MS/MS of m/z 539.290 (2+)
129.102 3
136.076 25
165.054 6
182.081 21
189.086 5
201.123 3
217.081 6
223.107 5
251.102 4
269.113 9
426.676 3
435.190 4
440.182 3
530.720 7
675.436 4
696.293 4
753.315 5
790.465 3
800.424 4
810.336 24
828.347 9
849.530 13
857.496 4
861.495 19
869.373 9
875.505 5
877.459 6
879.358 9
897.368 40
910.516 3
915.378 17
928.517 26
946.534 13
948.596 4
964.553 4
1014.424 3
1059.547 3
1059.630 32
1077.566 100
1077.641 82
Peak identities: 675.436 is y5; 790.465 is y6; 861.495 is y7; 217.081 is b2; 800.424 is b7; 928.517 is b8; 910.516 is b8-H2O; 189.086 is a2; 1077.566 is precursor
Best hit: SEADLRKKM [0.90]
Chemical formula: C44H80N14O15S; Explained intensity: 31%; Bonds covered: 5 of 8; Protein match: Pericentriolar material 1 protein (PCM1, Q15154); Taxon: Homo sapiens; Measured neutral mass: 1076.565 Da
Apparently also in the isolation window: YSDRSSGGSY [z=2] - 182.081 is y1; 251.102 is b2; 269.113 is y2; 696.293 is b6; 753.315 is b7; 810.336 is b8; 828.347 is y8; 897.368 is b9; 915.378 is y9

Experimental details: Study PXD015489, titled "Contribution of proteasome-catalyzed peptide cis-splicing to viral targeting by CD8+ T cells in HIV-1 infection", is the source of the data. Organism: Homo sapiens. Recorded for this sample: strain: C8166; material: T cell line cells; treatment: HIV-1 IIIB infection; extract: HLA class I-bound peptides (W6/32 immunoprecipitation). The peptides were not produced by a protease digestion step. Acquisition instrument: Orbitrap Fusion Lumos.